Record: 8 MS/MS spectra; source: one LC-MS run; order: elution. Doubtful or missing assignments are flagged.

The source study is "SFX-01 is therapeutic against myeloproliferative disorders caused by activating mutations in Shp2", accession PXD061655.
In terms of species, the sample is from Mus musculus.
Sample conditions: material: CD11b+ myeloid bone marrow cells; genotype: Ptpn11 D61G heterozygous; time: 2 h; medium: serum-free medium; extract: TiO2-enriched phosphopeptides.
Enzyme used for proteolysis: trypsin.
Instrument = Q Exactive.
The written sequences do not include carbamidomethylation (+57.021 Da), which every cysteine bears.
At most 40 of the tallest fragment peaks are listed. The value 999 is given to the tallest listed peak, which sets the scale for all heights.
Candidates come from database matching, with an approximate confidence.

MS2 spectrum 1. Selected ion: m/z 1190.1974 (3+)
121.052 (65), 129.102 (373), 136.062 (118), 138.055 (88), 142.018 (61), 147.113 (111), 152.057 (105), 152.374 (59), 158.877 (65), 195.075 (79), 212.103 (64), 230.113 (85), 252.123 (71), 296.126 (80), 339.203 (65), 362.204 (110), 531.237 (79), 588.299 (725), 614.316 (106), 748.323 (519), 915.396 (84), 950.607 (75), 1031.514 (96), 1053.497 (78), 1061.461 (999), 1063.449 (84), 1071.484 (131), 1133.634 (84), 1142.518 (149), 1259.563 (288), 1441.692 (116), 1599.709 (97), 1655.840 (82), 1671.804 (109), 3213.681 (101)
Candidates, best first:
  KVEEGAEGDGVASNTQVQASALS(ph)PTPSECPESQK isolated at M+1: fair
  KVEEGAEGDGVASNTQVQAS(ph)ALSPTPSECPESQK isolated at M+1: speculative
The site of the modification is ambiguous.
Fragment matches under the best match:
m/z 129.102: y1-H2O
m/z 147.113: y1
m/z 212.103: int TQ-H2O
m/z 230.113: int TQ
m/z 339.203: b3-H2O
m/z 362.204: y3
m/z 531.237: y9^2
m/z 588.299: y5
m/z 614.316: b6
m/z 748.323: y6
m/z 915.396: b9
m/z 1053.497: b11-H2O
m/z 1061.461: y9
m/z 1071.484: b11
m/z 1142.518: b12
m/z 1259.563: y11
m/z 1599.709: y15-H3PO4
m/z 1671.804: b17

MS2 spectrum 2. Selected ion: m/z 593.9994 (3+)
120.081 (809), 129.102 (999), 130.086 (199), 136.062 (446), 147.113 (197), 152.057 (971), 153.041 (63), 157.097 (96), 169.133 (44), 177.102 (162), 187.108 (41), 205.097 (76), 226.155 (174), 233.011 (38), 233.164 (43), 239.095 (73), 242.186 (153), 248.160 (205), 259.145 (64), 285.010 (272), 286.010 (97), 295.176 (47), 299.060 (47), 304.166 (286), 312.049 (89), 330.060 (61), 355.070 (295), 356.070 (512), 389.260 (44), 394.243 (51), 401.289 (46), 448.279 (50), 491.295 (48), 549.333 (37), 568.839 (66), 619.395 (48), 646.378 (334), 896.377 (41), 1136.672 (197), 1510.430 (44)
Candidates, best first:
  VGFLKPVS(ph)PKPTSLTK isolated at M+1: firm
Elemental formula: C80H136N19O24P | Calculated mass: 1777.9743 Da | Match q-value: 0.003
Fragment matches:
m/z 120.081: Imm-F
m/z 129.102: a2
m/z 130.086: y1-NH3
m/z 147.113: y1
m/z 157.097: b2
m/z 177.102: int GF-CO
m/z 205.097: int GF
m/z 226.155: int KP
m/z 242.186: int LK
m/z 248.160: y2
m/z 304.166: b3
m/z 448.279: y4
m/z 549.333: y5
m/z 568.839: y11-H3PO4^2
m/z 646.378: y6
m/z 1136.672: y11-H3PO4

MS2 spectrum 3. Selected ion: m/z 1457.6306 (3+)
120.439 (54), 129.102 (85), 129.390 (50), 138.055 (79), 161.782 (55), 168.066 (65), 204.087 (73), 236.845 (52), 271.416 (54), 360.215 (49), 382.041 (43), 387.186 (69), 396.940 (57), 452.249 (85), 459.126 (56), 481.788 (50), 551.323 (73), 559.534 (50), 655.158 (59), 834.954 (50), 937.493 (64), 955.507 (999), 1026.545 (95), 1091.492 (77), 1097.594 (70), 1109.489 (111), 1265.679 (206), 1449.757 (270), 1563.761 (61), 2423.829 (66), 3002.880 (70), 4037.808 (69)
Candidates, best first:
  VKLDDDS(ph)EEDEESRECQESTSSVANPSPAAAPPSVAVEEK isolated at M+2: speculative
  VKLDDDSEEDEESRECQESTSS(ph)VANPSPAAAPPSVAVEEK isolated at M+2: speculative
  VKLDDDSEEDEESRECQES(ph)TSSVANPSPAAAPPSVAVEEK isolated at M+2: speculative
  VKLDDDSEEDEESRECQESTS(ph)SVANPSPAAAPPSVAVEEK isolated at M+2: speculative
The site of the modification is ambiguous.
Fragment matches under the best match:
m/z 129.102: y1-H2O
m/z 387.186: y3-H2O
m/z 452.249: int PPSVA
m/z 937.493: y9-H2O
m/z 955.507: y9
m/z 1026.545: y10
m/z 1097.594: y11
m/z 1265.679: y13
m/z 1449.757: y15

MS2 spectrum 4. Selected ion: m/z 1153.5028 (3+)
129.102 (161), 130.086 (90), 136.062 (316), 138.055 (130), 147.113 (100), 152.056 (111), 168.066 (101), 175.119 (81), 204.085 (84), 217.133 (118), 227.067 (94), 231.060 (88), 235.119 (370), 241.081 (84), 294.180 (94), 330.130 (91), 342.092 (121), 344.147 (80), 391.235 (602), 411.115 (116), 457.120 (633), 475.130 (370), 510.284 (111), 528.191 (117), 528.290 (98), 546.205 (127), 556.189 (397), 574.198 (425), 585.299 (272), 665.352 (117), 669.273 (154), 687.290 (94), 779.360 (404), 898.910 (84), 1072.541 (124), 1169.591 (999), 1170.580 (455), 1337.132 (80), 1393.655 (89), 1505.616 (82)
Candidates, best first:
  EDDDVIVNKPHVS(ph)DEEEEEPPFYHHPFK isolated at M+1: good
Elemental formula: C151H214N37O55P | Calculated mass: 3456.4824 Da | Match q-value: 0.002
Fragment matches:
m/z 129.102: y1-H2O
m/z 130.086: y1-NH3
m/z 147.113: y1
m/z 227.067: b2-H2O
m/z 231.060: int DD
m/z 235.119: int PH
m/z 294.180: y2
m/z 330.130: int DDV
m/z 342.092: b3-H2O
m/z 391.235: y3
m/z 457.120: b4-H2O
m/z 475.130: b4
m/z 510.284: y4-H2O
m/z 528.290: y4
m/z 546.205: a5
m/z 556.189: b5-H2O
m/z 574.198: b5
m/z 585.299: y9^2
m/z 665.352: y5
m/z 669.273: b6-H2O
m/z 687.290: b6
m/z 779.360: int PPFYHH
m/z 898.910: y14-H2O^2
m/z 1072.541: y8
m/z 1169.591: y9
m/z 1337.132: y22-H3PO4^2
m/z 1393.655: y23-H3PO4^2

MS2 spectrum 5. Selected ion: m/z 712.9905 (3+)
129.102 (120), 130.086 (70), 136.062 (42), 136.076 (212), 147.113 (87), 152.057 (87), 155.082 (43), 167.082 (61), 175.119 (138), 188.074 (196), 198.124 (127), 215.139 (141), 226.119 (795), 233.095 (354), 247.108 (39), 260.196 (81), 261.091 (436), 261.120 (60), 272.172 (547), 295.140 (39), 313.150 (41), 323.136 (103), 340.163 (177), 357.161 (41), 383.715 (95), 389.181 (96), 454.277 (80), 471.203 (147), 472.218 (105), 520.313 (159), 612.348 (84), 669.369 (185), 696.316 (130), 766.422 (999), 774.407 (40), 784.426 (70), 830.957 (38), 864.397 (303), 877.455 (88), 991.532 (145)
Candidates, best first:
  NPQMPQYTSPQPGSALS(ph)PR isolated at M+1: firm
Elemental formula: C88H139N26O32PS | Calculated mass: 2134.9507 Da
Fragment matches:
m/z 136.076: Imm-Y
m/z 155.082: int PG
m/z 175.119: y1
m/z 198.124: int PQ-CO
m/z 226.119: int PQ
m/z 272.172: y2
m/z 295.140: int SPQ-H2O
m/z 313.150: int SPQ
m/z 323.136: b3-NH3
m/z 340.163: b3
m/z 357.161: int PQM
m/z 383.715: y8-H3PO4^2
m/z 389.181: int PQY
m/z 454.277: y4-H3PO4
m/z 471.203: b4
m/z 612.348: y6-H3PO4
m/z 669.369: y7-H3PO4
m/z 696.316: b6
m/z 766.422: y8-H3PO4
m/z 864.397: y8
m/z 991.532: y10-H3PO4

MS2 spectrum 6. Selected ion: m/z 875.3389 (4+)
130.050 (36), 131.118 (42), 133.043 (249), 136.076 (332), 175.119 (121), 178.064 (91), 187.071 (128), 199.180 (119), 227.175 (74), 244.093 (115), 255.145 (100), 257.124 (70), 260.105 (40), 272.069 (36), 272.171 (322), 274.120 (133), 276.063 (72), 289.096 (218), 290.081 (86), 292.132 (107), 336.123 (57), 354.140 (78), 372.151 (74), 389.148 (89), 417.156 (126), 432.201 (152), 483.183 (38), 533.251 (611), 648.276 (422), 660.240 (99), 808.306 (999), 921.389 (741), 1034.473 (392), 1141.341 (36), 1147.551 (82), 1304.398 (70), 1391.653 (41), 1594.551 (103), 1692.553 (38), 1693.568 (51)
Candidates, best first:
  DGYET(ph)DHQDYCEVCQQGGEIILCDTCPR: good
Elemental formula: C138H209N40O57PS4 | Calculated mass: 3497.3306 Da | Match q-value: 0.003
Fragment matches:
m/z 133.043: Imm-C(cam)
m/z 136.076: Imm-Y
m/z 175.119: y1
m/z 187.071: int GE
m/z 199.180: int II-CO
m/z 227.175: int II
m/z 244.093: int QD
m/z 255.145: y2-NH3
m/z 257.124: int QQ
m/z 260.105: int VC
m/z 272.069: int CE-H2O
m/z 272.171: y2
m/z 274.120: int LC
m/z 276.063: int CD
m/z 289.096: int CQ
m/z 290.081: int CE
m/z 372.151: int QGGE
m/z 389.148: int CEV
m/z 417.156: int CQQ
m/z 432.201: y3
m/z 533.251: y4
m/z 648.276: y5
m/z 808.306: y6
m/z 921.389: y7
m/z 1034.473: y8
m/z 1141.341: b9
m/z 1147.551: y9
m/z 1304.398: b10
m/z 1692.553: b13
m/z 1693.568: b13 isotope

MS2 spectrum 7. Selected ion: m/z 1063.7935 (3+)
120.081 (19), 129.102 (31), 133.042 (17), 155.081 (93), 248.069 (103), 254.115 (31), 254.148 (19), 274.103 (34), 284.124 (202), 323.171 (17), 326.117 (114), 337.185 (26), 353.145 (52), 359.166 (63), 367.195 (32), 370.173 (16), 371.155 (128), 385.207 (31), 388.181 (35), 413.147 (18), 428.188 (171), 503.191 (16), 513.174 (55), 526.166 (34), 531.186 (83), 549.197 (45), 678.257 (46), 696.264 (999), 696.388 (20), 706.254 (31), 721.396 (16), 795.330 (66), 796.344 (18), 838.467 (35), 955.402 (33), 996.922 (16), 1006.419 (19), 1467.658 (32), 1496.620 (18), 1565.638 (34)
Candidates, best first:
  SRDS(ph)PTGSSGSFHLCPGVTPSSIVPGESCF: fair
  S(ph)RDSPTGSSGSFHLCPGVTPSSIVPGESCF: speculative
The site of the modification is ambiguous.
Fragment matches under the best match:
m/z 120.081: Imm-F
m/z 133.042: Imm-C(cam)
m/z 155.081: int PG
m/z 248.069: int SC
m/z 254.148: int PGV
m/z 274.103: int GES
m/z 284.124: int PGE
m/z 326.117: y2
m/z 359.166: b3
m/z 371.155: int PGES
m/z 385.207: int VTPS
m/z 413.147: y3
m/z 428.188: b4-H3PO4
m/z 526.166: b4
m/z 531.186: int PGESC
m/z 678.257: y6-H2O
m/z 696.264: y6
m/z 706.254: b6-H2O
m/z 795.330: y7
m/z 955.402: b18^2
m/z 996.922: b19-H2O^2
m/z 1496.620: b14

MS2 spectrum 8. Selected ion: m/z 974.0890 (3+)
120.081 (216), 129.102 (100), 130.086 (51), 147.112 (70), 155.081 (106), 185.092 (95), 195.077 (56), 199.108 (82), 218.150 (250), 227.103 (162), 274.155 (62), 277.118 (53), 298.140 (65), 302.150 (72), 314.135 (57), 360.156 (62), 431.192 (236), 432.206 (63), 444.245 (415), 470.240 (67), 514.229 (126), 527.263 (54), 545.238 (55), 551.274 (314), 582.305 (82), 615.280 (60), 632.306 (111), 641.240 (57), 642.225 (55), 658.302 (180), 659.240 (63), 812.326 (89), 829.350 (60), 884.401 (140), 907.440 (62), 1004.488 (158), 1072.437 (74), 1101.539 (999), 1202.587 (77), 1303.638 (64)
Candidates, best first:
  MDS(ph)NTQGIENP(ox)GFETTPPFQGMPEAK isolated at M+1: fair
  M(ox)DS(ph)NTQGIENPGFETTPPFQGMPEAK isolated at M+1: speculative
The site of the modification is ambiguous.
Fragment matches under the best match:
m/z 120.081: Imm-F
m/z 129.102: y1-H2O
m/z 130.086: y1-NH3
m/z 147.112: y1
m/z 199.108: int TP
m/z 218.150: y2
m/z 227.103: int PE
m/z 277.118: int FE
m/z 298.140: int PEA
m/z 444.245: y4
m/z 470.240: int PPFQ
m/z 527.263: int PPFQG
m/z 551.274: y10^2
m/z 615.280: y6-NH3
m/z 632.306: y6
m/z 658.302: int PPFQGM
m/z 659.240: b6-H3PO4
m/z 829.350: b8-H3PO4
m/z 907.440: y8
m/z 1004.488: y9
m/z 1072.437: b10-H3PO4
m/z 1101.539: y10
m/z 1202.587: y11
m/z 1303.638: y12